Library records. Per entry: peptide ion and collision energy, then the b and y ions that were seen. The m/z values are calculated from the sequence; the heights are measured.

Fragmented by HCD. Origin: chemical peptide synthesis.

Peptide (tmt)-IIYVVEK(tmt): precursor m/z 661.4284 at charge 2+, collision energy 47
343.254 100 b1
376.276 36 y1
456.338 57 b2
505.318 22 y2
604.387 18 y3
619.402 41 b3
703.455 7 y4
718.470 13 b4
817.539 3 b5
866.518 6 y5
979.603 3 y6

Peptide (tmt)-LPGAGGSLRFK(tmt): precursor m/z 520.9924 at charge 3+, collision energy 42
343.254 39 b1
376.276 15 y1
396.768 2 y4++
497.328 9 b3
519.817 3 b9++
523.344 24 y2
532.824 3 y8++
561.335 7 y9++
568.366 5 b4
609.861 100 y10++
625.387 3 b5
682.409 6 b6
769.441 7 b7
882.525 1 b8
993.604 2 y7
1121.663 3 y9
1218.716 5 y10

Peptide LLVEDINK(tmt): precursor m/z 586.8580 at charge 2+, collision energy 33
227.175 95 b2
326.244 16 b3
376.276 35 y1
424.240 4 y5++
455.286 6 b4
473.774 7 y6++
490.319 100 y2
530.316 1 y7++
570.313 13 b5
603.403 42 y3
683.397 1 b6
718.430 63 y4
847.472 65 y5
946.541 33 y6

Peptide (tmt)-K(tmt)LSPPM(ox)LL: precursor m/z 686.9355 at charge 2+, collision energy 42
132.102 5 y1
245.186 16 y2
392.221 5 y3
442.802 63 b4++
489.274 13 y4
491.328 29 b5++
564.846 47 b6++
586.327 24 y5
587.428 100 b1
621.388 13 b7++
700.512 53 b2
787.544 68 b3

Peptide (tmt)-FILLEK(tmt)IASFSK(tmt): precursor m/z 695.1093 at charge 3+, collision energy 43
376.276 32 y1
377.239 100 b1
463.308 34 y2
490.323 72 b2
601.899 48 b6++
603.407 65 b3
610.376 28 y3
619.897 18 y7++
658.441 18 b7++
684.419 13 y8++
693.960 13 b8++
697.408 44 y4
716.491 31 b4
737.476 9 b9++
740.961 13 y9++
768.445 56 y5
797.503 23 y10++
845.533 29 b5
854.045 12 y11++
881.529 27 y6
1202.791 2 b6
1238.787 4 y7
1367.830 3 y8